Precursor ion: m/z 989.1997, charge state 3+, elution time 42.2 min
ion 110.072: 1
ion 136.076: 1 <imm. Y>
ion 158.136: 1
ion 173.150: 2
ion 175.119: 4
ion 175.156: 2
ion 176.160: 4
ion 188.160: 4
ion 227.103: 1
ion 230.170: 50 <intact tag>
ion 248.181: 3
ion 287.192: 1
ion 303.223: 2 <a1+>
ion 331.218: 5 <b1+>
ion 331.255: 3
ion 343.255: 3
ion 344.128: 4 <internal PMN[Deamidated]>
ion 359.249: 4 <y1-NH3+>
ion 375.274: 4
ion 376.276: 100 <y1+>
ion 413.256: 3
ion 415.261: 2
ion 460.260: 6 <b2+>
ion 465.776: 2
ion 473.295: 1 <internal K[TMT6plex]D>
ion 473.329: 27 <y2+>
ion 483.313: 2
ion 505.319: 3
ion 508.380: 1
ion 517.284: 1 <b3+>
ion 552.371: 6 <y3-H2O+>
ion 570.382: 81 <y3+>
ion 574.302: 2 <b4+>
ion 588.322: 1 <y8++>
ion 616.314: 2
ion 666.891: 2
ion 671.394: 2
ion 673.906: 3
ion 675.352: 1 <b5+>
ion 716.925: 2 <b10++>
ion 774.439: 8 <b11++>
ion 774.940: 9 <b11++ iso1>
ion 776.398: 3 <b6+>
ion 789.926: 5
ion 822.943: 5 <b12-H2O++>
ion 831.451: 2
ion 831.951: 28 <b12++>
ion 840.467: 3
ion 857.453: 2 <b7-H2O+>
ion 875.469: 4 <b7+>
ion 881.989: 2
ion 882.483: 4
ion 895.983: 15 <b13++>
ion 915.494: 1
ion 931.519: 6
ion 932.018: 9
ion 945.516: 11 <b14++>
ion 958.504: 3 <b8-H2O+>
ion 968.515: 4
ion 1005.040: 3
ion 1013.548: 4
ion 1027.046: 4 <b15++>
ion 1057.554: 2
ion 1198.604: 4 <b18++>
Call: [TMT6plex]-TEGGTTVTVK[TMT6plex]DDQVYPMN[Deamidated]PPK[TMT6plex]
Certainty: 85%
Lower-ranked matches: none close
Formula: C122[13C]12H216N27[15N]3O42S
Calculated mass: 2964.5723 Da
Share of listed intensity explained: 80%
From protein: Myosin-1 (Myh1, Q5SX40)
Taxon: Mus musculus
Measured neutral mass: 2964.577 Da
Residues whose order the peaks leave open: T8-K10, P16-N18

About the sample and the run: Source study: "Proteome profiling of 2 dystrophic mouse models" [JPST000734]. Sample species: Mus musculus. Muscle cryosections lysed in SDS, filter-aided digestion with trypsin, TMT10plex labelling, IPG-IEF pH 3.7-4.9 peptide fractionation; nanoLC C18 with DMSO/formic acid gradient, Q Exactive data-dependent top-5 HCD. Peptides were produced with trypsin as the protease. How were the spectra acquired? On Q Exactive, using HCD.